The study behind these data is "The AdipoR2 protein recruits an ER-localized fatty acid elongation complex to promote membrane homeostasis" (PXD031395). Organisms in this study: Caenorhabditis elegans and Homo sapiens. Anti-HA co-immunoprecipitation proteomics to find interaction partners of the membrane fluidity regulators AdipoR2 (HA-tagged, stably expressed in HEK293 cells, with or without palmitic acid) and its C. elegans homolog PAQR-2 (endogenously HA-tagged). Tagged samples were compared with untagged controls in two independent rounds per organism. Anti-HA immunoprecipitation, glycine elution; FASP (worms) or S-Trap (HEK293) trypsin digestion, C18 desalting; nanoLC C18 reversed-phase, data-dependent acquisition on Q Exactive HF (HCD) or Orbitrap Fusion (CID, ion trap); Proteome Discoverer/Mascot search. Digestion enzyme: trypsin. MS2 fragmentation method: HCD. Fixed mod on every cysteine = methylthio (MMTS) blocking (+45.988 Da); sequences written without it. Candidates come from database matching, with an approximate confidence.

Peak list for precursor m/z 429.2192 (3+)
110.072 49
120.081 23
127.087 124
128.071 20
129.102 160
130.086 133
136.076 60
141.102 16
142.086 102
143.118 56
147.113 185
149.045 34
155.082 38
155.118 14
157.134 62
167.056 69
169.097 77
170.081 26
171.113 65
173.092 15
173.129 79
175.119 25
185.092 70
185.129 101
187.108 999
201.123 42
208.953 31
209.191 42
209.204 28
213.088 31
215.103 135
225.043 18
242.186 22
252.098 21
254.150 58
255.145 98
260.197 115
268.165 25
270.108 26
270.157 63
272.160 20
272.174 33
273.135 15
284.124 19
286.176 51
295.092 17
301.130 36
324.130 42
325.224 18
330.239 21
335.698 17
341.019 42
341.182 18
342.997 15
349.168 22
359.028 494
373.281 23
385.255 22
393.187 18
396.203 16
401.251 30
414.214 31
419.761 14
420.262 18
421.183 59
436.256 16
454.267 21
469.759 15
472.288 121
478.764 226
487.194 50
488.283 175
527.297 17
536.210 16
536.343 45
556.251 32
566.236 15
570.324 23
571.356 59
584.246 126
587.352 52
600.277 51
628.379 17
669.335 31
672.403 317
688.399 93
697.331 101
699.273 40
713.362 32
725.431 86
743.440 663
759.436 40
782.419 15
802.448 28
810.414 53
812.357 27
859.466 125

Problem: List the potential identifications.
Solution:
1. DVDPGEHYILK [0.99]

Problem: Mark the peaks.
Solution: 187.11 is a2, 478.76 is y8²⁺, 147.11 is y1, 129.10 is y1-H2O, 215.10 is b2, 130.09 is y1-NH3, 584.25 is int(PGEHY), 859.47 is y7, 260.20 is y2, 697.33 is int(PGEHYI), 136.08 is imm. Y, 421.18 is int(PGEH), 487.19 is int(GEHY), 110.07 is imm. H, 536.34 is y4, 324.13 is int(GEH), 414.21 is int(HYI), 802.45 is y6, 270.11 is int(DPG), 373.28 is y3, 242.19 is y2-H2O, 284.12 is int(PGE), 527.30 is int(HYIL), 469.76 is y8-H2O²⁺